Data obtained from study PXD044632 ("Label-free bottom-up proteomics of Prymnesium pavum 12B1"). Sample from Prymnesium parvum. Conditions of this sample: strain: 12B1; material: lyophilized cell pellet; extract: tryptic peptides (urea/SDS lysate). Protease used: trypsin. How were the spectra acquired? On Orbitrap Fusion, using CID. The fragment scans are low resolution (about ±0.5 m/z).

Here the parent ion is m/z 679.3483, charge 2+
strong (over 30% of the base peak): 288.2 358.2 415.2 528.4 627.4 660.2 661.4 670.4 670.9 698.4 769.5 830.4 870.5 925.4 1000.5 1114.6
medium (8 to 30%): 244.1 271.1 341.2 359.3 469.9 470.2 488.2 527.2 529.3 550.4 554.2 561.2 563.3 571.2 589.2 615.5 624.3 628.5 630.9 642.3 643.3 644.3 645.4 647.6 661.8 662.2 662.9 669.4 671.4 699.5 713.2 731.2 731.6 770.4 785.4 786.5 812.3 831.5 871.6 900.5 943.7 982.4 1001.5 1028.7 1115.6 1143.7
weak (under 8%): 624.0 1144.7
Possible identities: {"VDDGTTAAVIGNPK": "99%"}
Formula: C57H96N16O22 | Theoretical neutral mass: 1356.6885 Da | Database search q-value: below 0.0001 | Observed mass: 1356.682 Da
Annotated peaks: 244.1 y2, 341.2 y3-NH3, 358.2 y3, 359.3 y3 iso1, 415.2 y4, 470.2 b5-H2O, 488.2 b5, 528.4 y5, 529.3 y5 iso1, 561.2 a6, 571.2 b6-H2O, 589.2 b6, 627.4 y6, 628.5 y6 iso1, 642.3 b7-H2O, 643.3 b7-H2O iso1, 660.2 b7, 670.4 p-H2O^2, 698.4 y7, 699.5 y7 iso1, 731.2 b8, 769.5 y8, 770.4 y8 iso1, 812.3 b9-H2O, 830.4 b9, 831.5 b9 iso1, 870.5 y9, 871.6 y9 iso1, 1000.5 b11, 1001.5 b11 iso1, 1028.7 y11, 1114.6 b12, 1115.6 b12 iso1, 1143.7 y12, 1144.7 y12 iso1